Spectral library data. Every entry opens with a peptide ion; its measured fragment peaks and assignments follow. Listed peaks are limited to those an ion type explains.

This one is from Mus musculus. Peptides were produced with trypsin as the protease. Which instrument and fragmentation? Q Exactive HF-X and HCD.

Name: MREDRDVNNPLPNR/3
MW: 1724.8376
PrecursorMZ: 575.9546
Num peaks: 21
102.06 16 E immonium
175.12 95 y1
271.12 22 b2-NH3
369.19 35 y3-NH3
386.22 58 y3
402.18 65 b6 2+
499.30 60 y4
508.73 20 b8 2+
532.22 28 b4
557.24 25 b9-NH3 2+
565.76 77 b9 2+
569.95 33 precursor-H2O 3+
570.28 100 precursor-NH3 3+
596.35 96 y5
597.82 31 y10 2+
670.82 78 b11 2+
710.39 19 y6
719.85 39 y12 2+
776.37 56 b13 2+
786.32 20 b6-NH3
999.43 21 b8-NH3
Confidence in the match: almost certain, 99%

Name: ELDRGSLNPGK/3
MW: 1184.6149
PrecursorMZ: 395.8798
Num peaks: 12
102.06 17 a1
129.10 100 y1-H2O
130.09 12 y1-NH3
147.11 27 y1
204.14 12 y2
215.14 7 a2
301.19 37 y3
415.23 10 y4
496.25 7 b4-H2O
520.26 11 b10 2+
640.30 28 b6-H2O
753.39 12 b7-H2O
Confidence in the match: almost certain, 99%

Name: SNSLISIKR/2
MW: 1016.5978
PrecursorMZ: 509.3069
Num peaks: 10
175.12 81 y1
202.08 52 b2
271.10 33 b3-H2O
289.11 36 b3
384.19 24 b4-H2O
408.77 20 y7 2+
500.79 19 precursor-NH3 2+
503.33 88 y4
616.41 100 y5
729.50 32 y6
Confidence in the match: almost certain, 99%